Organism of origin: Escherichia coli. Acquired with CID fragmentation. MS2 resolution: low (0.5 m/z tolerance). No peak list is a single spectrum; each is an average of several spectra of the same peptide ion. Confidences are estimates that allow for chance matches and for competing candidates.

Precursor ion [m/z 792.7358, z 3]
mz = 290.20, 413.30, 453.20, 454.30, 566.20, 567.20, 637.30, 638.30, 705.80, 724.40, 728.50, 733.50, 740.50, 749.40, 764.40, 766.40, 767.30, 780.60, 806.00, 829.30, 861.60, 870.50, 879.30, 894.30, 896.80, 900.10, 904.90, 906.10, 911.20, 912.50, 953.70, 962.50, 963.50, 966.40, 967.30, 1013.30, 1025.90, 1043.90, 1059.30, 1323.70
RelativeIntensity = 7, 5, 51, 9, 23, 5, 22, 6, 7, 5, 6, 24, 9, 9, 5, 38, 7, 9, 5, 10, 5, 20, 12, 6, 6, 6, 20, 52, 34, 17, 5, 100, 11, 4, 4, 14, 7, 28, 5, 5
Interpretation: LLVAASNELPEADSSLEALYDR (90%)
Modifications: none; Cleavages seen: 10 of 21; Source protein: Regulatory ATPase RavA (ravA, P31473); Location: 149-170; Organism: Escherichia coli
Annotated peaks: y2 290.20; y3 453.20; y3 isotope 454.30; y4 566.20; y4 isotope 567.20; y5 637.30; y5 isotope 638.30; b14++ 705.80; y13-H2O++ 724.40; y13++ 733.50; b15-H2O++ 740.50; b15++ or y6-NH3 749.40; y6 766.40; y6 isotope 767.30; b16++ 806.00; b17++ 870.50; y7 879.30; b18++ 906.10; y16++ or b9 911.20; b19-H2O++ 953.70; b19++ 962.50; y8 966.40; y19++ 1025.90; b20++ 1043.90; b13 1323.70